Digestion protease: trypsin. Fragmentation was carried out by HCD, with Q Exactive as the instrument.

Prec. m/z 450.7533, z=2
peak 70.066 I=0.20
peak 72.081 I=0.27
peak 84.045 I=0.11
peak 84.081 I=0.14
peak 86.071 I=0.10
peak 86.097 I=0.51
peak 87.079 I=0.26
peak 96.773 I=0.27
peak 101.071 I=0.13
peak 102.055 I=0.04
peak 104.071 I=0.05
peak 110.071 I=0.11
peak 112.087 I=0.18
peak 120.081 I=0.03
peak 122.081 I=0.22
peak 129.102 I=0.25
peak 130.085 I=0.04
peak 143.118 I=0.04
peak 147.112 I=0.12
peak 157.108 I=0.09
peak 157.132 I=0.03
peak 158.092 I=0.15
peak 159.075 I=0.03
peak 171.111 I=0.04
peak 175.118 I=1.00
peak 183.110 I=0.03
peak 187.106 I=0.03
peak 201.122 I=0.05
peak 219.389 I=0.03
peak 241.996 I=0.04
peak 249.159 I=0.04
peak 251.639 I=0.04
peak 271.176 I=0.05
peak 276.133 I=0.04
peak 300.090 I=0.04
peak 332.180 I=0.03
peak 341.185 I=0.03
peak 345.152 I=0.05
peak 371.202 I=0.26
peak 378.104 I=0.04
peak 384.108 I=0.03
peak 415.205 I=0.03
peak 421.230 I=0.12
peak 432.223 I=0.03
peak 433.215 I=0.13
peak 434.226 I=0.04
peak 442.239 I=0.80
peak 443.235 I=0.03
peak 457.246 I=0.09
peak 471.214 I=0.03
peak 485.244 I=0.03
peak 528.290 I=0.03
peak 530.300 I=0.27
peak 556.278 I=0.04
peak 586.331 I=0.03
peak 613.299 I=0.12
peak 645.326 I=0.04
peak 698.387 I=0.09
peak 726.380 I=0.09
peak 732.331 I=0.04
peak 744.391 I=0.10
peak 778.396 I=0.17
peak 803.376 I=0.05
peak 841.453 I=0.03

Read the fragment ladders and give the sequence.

With m/z 450.7533 and charge 2+, the precursor has a neutral mass of 899.492 Da.

From the C-terminus, the y series, with water plus one proton (19.018) as its origin:
y1 175.118: +156.100 = R
y? 530.300: +355.182 = an unassigned stretch
y? 645.326: +115.026 = D
y? 744.391: +99.065 = V
End of the y ladder to MH+: 156.11 = R

b series, N-terminal end first, starting from the mass of a proton (1.007):
b? 371.202: +370.195 = an unassigned stretch
b? 485.244: +114.042 = N
b? 613.299: +128.055 = Q
b? 726.380: +113.081 = L/I
Mass difference, last b ion to MH+ minus H2O: 156.11 = R

We match the spectrum to RVDNQLR, calculated mass 899.494 Da. Caveat: nothing in these steps tells L from I.

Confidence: confident
Peak identities:
y1 +R 175.118
y4 +NQL 530.300
y5 +D 645.326
y6 +V 744.391
b3 +RVD 371.202
b4 +N 485.244
b5 +Q 613.299
b6 +L 726.380
y1-H2O 157.108
y1-NH3 158.092
y2-NH3 271.176
a4 457.246
a6 698.387
p-NH3++ 442.239
internal DNQL 471.214
Imm-V 72.081
Imm-Q-NH3 84.045
Imm-L/I 86.097
Imm-Q 101.071
Imm-R-NH3 112.087